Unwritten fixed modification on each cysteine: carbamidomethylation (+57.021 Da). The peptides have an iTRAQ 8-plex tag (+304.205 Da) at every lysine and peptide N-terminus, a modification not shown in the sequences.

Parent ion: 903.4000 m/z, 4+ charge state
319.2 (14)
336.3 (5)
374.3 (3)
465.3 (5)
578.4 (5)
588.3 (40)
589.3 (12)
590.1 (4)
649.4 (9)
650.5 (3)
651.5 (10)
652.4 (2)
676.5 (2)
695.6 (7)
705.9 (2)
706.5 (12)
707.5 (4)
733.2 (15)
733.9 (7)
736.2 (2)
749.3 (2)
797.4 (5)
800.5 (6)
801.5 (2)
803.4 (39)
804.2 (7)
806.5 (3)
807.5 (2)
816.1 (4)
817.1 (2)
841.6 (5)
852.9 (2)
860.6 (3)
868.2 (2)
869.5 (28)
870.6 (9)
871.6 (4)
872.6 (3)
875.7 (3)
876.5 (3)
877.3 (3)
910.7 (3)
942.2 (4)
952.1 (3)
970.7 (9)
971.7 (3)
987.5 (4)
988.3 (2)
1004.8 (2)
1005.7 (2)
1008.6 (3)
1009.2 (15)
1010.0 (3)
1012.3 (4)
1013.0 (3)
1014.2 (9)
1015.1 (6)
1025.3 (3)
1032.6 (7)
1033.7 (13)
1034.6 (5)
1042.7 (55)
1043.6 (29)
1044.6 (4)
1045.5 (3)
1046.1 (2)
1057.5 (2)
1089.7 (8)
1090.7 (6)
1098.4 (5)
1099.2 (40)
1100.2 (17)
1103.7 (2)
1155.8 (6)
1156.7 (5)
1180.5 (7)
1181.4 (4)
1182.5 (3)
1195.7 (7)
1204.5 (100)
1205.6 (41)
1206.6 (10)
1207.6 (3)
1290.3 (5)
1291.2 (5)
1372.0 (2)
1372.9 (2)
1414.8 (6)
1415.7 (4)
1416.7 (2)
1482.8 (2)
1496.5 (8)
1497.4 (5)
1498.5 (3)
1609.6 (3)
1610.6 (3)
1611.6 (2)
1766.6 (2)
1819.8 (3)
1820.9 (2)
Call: CLAGYYGDPIIGSGDHCRPCPCPDGPDSGR (0.99)
Modified residues: only the fixed ones
Explained intensity: 58%
Bond coverage: 16 of 29
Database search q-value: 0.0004
Observed mass: 3609.571 Da
Assignments: 319.2 -> y3, 588.3 -> y6, 800.5 -> y8, 1057.5 -> y10, 970.7 -> y17++, 1014.2 -> y18++, 1042.7 -> y19++, 1099.2 -> y20++, 733.2 -> y20+++, 1155.8 -> y21++, 803.4 -> y22+++, 1290.3 -> y24++, 465.3 -> b1, 578.4 -> b2, 649.4 -> b3, 706.5 -> b4, 869.5 -> b5, 1032.6 -> b6, 651.5 -> b9++, 1414.8 -> b10, 1033.7 -> y19-H2O++, 1089.7 -> b7 or y20-H2O++, 1204.5 -> y22++ or b8, 589.3 -> y6 13C, 650.5 -> b3 13C, 707.5 -> b4 13C, 801.5 -> y8 13C, 870.6 -> b5 13C, 1415.7 -> b10 13C

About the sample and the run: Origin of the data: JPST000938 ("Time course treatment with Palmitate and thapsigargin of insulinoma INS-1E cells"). The sample was obtained from Rattus rattus. The sample: material: INS-1E insulinoma cells; strain: INS-1E. Peptides were generated by digestion with trypsin. The instrument in this experiment was LTQ Orbitrap Velos; ions were fragmented by CID. Low-resolution MS/MS; allow 0.5 m/z on fragment masses.